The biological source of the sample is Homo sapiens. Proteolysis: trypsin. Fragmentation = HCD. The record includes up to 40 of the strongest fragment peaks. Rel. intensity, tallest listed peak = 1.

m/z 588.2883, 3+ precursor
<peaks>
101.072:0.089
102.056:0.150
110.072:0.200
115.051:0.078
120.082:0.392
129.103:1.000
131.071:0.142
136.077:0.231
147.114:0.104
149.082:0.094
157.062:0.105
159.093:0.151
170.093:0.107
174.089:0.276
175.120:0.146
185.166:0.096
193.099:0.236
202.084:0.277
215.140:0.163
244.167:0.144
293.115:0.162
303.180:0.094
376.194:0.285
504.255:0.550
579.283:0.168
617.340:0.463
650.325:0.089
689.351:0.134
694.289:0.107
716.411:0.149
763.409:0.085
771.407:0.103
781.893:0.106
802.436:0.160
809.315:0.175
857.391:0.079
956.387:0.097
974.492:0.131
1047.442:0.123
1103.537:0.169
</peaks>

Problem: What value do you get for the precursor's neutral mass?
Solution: With 1.00728 as the proton mass, (m/z − 1.00728) × 3 = 1761.843 Da.

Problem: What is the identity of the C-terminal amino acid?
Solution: N = asparagine.

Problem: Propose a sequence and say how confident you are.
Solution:
  NSSGWKEEEVLQSRN, confident

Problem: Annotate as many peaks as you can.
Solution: imm. Q (101.07), imm. E (102.06), y1-H2O+ (115.05), imm. W (159.09), a2+ (174.09), b2+ (202.08), y3+ (376.19), y4+ (504.26), y5+ (617.34), y6+ (716.41), y8+ (974.49), b9+ (1047.44), y9+ (1103.54)

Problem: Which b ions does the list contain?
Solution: b2 and b9.